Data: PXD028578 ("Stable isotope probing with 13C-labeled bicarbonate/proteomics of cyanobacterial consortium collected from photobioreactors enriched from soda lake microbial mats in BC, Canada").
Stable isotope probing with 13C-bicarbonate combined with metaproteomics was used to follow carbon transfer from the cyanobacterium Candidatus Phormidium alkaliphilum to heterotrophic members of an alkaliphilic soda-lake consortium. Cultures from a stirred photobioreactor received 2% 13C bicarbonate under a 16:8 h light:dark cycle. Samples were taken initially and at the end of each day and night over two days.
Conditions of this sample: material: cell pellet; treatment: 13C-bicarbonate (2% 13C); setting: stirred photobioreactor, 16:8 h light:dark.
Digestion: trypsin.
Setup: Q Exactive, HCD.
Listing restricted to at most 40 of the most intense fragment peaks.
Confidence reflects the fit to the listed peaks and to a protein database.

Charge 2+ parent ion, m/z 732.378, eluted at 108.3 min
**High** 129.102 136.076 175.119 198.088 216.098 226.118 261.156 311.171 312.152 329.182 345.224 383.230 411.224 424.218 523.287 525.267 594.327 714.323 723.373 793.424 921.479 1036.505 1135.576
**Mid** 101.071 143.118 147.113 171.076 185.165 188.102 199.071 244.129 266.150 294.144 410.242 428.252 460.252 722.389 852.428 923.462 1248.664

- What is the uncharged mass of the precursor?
  1462.741 Da. Working: subtract the proton mass 1.00728 from the m/z, then multiply by 2.

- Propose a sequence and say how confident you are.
  QSLVDGAAQAVYNK (prob. 0.99)

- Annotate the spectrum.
  101.071: a1 | 129.102: y1-H2O | 136.076: imm. Y | 147.113: y1 | 188.102: a2 | 198.088: b2-H2O | 199.071: b2-NH3 | 216.098: b2 | 244.129: y2-NH3 | 261.156: y2 | 311.171: b3-H2O | 312.152: b3-NH3 | 329.182: b3 | 410.242: b4-H2O | 411.224: b4-NH3 | 424.218: y3 | 428.252: b4 | 523.287: y4 | 525.267: b5-H2O | 594.327: y5 | 722.389: y6 | 723.373: precursor-H2O^2 | 793.424: y7 | 852.428: b9-H2O | 921.479: y9 | 923.462: b10-H2O | 1036.505: y10 | 1135.576: y11 | 1248.664: y12

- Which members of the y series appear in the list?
  y1, y2, y3, y4, y5, y6, y7, y9, y10, y11 and y12.

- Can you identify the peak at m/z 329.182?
  m/z 329.182 corresponds to b3, i.e. the first 3 residues (QSL), charge 1+.

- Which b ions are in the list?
  b2, b3 and b4.

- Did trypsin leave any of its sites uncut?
  None.